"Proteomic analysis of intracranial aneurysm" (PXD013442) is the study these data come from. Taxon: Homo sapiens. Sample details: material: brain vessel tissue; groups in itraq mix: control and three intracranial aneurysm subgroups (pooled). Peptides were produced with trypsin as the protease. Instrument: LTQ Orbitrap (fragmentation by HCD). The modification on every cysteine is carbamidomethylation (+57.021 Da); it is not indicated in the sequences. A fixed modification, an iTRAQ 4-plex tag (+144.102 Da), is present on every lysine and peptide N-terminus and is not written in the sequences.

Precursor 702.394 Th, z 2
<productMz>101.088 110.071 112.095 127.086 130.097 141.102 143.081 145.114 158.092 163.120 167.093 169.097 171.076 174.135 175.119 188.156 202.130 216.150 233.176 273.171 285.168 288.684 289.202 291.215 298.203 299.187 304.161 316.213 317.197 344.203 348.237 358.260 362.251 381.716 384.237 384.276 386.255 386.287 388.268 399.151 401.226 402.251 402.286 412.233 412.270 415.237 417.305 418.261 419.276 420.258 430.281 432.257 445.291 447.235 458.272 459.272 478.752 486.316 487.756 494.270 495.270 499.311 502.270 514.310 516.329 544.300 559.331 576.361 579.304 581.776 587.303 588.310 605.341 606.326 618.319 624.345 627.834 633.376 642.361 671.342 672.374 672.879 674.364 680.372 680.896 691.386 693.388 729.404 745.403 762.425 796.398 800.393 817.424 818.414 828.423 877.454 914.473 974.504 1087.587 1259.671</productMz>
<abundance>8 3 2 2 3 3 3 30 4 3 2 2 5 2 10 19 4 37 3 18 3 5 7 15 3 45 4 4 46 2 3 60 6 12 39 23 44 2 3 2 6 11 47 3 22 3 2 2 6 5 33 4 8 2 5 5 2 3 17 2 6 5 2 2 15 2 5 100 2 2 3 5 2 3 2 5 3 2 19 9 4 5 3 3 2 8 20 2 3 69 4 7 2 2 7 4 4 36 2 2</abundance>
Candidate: ATLPDADKER - very high
Modifications: only the fixed ones
Chemical formula: C54[13C]6H102N16[15N]2O20
Theoretical neutral mass: 1402.7660 Da
Matched intensity: 60%
Bond coverage: 9 of 9
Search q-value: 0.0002
Protein's organism: Homo sapiens
Observed mass: 1402.773 Da
Stretches of unproven order: none
Matched peaks:
mz,ion
158.092,y1-NH3
175.119,y1
216.150,b1
289.202,a2
299.187,b2-H2O
304.161,y2
317.197,b2
381.716,y5^2+
384.237,internal-KE-H2O
399.151,internal-PDAD
402.251,internal-KE
402.286,a3
412.270,b3-H2O
430.281,b3
459.272,internal-ADK
478.752,y7-H2O^2+
487.756,y7^2+
544.300,y8^2+
559.331,y3-NH3
576.361,y3
588.310,internal-ADKE
606.326,b9-H2O^2+
624.345,b5-H2O
642.361,b5
674.364,y4-NH3
691.386,y4
693.388,parent-H2O^2+
745.403,y5-NH3
762.425,y5
800.393,internal-PDADKE
828.423,b7
877.454,y6
974.504,y7
1087.587,y8